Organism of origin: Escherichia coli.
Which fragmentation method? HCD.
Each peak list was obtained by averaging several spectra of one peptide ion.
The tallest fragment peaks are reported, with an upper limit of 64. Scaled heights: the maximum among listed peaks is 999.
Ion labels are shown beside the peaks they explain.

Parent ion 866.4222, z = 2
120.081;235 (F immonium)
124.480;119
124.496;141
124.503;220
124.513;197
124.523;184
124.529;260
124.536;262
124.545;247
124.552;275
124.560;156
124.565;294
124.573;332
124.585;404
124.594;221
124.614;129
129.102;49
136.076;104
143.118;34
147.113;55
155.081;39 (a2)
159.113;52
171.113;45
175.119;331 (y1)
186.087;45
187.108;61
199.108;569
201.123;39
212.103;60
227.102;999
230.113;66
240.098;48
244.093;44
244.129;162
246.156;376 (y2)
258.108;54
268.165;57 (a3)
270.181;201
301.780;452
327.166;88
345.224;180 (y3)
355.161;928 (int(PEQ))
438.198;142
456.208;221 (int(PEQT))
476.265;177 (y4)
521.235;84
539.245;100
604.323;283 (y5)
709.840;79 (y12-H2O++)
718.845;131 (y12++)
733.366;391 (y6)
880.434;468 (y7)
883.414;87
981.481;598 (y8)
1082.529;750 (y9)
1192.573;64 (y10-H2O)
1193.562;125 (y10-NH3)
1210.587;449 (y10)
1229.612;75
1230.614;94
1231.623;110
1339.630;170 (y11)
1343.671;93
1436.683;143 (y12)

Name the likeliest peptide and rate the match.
{"Q[Gln->pyro-Glu]AIPEQTTFEQMVAR": "secure"}

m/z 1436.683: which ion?
That's y12 at m/z 1436.683, in other words the last 12 residues (PEQTTFEQMVAR), charge 1+.